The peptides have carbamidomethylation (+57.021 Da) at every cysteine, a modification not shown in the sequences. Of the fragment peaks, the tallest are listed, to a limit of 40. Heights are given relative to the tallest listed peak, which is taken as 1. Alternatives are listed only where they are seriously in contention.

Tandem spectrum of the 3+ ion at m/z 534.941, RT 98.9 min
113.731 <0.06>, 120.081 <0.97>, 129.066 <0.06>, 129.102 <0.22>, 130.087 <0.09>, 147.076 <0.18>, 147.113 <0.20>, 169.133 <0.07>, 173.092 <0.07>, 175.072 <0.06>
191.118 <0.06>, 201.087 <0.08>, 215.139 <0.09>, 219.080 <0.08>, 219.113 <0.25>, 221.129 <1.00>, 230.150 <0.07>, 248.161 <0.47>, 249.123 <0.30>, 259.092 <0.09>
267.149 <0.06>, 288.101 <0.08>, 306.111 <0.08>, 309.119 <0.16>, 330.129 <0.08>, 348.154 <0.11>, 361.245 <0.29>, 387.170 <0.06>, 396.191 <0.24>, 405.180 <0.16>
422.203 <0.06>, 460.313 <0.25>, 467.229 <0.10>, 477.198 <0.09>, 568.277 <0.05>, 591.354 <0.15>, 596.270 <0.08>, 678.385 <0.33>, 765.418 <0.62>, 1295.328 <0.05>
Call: TFFAEEISSMVLTK (99%)
Formula: C73H115N15O23S
Calculated monoisotopic mass: 1601.8011 Da
Explained intensity: 92%
Cleavages seen: 11 of 13
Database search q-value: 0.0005
Precursor neutral mass: 1601.801 Da
Residues the ladder does not order: T1-F2, E6-I7
Identified fragments:
120.081 imm(F)
129.102 y1-H2O
130.087 y1-NH3
147.076 int SS-CO
147.113 y1
173.092 int AE-CO
175.072 int SS
191.118 int FA-CO
201.087 int AE
215.139 int LT
219.080 int SM
219.113 int FA
221.129 a2
230.150 y2-H2O
248.161 y2
249.123 b2
259.092 int EE
288.101 int SSM-H2O
306.111 int SSM
330.129 int AEE
348.154 int FAE
361.245 y3
396.191 b3
405.180 int SSMV
460.313 y4
467.229 b4
477.198 int FAEE
568.277 a5
591.354 y5
596.270 b5
678.385 y6
765.418 y7

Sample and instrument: Digest: trypsin. MS used: Q Exactive.